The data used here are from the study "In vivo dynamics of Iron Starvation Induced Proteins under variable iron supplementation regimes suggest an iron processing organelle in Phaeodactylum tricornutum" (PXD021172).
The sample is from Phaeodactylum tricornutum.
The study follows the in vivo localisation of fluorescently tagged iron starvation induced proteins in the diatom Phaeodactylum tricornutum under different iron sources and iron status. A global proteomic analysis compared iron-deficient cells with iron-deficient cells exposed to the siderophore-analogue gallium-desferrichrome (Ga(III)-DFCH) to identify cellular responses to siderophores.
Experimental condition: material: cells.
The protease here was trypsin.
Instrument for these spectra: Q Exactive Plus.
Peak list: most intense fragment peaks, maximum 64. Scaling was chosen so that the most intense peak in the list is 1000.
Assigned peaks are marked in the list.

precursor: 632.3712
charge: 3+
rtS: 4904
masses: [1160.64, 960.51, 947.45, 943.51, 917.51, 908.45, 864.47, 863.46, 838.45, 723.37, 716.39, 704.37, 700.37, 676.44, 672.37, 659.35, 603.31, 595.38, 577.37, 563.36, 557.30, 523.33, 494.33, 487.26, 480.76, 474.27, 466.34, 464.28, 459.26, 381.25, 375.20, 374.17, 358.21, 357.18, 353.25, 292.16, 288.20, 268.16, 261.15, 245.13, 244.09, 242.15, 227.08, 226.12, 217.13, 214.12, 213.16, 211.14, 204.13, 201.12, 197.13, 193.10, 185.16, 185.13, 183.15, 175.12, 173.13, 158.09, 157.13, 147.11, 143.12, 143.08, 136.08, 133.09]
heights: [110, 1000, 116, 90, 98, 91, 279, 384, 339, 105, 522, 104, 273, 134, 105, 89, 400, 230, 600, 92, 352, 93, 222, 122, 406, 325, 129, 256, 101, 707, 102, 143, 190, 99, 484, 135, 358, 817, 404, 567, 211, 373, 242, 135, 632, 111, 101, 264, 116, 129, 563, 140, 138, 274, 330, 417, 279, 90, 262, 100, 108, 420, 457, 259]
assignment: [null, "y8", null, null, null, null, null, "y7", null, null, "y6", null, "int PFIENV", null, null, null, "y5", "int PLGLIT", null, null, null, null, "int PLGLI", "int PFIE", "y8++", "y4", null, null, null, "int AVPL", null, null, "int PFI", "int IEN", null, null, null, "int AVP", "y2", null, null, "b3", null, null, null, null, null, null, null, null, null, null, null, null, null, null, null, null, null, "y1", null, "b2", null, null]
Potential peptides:
* AAVPLGLITVPFIENVNK | 0.99
Precursor mass error: -0.5 ppm
Order not shown by the fragments: P4-V10, N15-V16